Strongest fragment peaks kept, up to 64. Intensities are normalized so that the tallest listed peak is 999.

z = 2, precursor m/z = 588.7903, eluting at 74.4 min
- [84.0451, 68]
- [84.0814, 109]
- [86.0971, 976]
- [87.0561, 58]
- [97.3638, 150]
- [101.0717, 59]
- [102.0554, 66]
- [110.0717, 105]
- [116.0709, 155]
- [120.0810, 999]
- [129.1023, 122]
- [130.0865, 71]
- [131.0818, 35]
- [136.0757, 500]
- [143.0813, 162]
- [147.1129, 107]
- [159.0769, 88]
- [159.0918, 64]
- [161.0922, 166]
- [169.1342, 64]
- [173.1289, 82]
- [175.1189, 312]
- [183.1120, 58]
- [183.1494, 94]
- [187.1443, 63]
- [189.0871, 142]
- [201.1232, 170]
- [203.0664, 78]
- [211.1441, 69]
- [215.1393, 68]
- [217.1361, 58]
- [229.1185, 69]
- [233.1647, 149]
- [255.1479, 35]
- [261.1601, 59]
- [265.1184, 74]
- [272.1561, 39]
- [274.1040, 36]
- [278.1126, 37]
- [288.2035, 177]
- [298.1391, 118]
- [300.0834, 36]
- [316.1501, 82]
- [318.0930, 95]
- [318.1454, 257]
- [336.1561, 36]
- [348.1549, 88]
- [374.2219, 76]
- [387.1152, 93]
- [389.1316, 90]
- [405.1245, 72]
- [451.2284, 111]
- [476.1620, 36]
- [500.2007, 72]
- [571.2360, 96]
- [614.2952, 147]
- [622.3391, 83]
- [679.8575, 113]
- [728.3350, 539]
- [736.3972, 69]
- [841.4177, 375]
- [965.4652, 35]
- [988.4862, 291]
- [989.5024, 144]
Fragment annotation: 175.1189 -> y1, 451.2284 -> y3, 614.2952 -> y4, 728.3350 -> y5, 841.4177 -> y6, 988.4862 -> y7, 189.0871 -> b2, 336.1561 -> b3, 318.1454 -> b3-H2O, 161.0922 -> a2, 233.1647 -> internal-FL-CO, 261.1601 -> internal-FL, 278.1126 -> internal-NY, 84.0451 -> imm. E-H2O, 86.0971 -> imm. L/I, 87.0561 -> imm. N, 102.0554 -> imm. E, 120.0810 -> imm. F, 136.0757 -> imm. Y
Leading candidate: STFLNYFER
Confidence: 0.99
Alternatives: none close
Mods: none
Formula: C55H77N13O16
Monoisotopic mass: 1175.5611 Da
Precursor error: +4.2 ppm
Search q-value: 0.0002
From protein: Alanine--tRNA ligase (alaS, A1AZL6)
Location: 9-17
Protein's organism: Paracoccus denitrificans
Measured neutral mass: 1175.566 Da
Residues the ladder does not order: S1-T2, F7-E8

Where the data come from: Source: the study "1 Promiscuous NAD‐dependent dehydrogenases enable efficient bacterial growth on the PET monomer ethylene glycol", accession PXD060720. Source organism: Paracoccus denitrificans SD1. Proteolysis was carried out with trypsin. MS2 spectra: HCD, acquired on Orbitrap Exploris 480.